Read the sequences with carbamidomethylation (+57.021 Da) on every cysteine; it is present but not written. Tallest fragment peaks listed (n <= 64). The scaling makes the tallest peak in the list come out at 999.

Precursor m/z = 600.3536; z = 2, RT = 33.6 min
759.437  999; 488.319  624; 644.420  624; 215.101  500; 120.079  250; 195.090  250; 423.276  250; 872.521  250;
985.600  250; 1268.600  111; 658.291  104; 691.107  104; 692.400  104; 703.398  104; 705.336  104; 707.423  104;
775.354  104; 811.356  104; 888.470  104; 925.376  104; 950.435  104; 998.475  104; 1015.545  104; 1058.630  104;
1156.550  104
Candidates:
  VDLLDGVTIVR [0.99]
Modified residues: none; Elemental formula: C53H94N14O17; Calculated mass: 1198.6921 Da; Matched intensity: 46%; Bond coverage: 4 of 10; Protein: 60S ribosomal protein L9 (LOC101492999, A0A1S2YDG4); Organism: Cicer arietinum; Neutral mass: 1198.693 Da
Matched peaks: 488.319 = y4+; 759.437 = y7+; 872.521 = y8+; 985.600 = y9+; 215.101 = b2+

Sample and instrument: Derived from Cicer arietinum. enzyme=trypsin. Acquisition was done on TripleTOF 6600.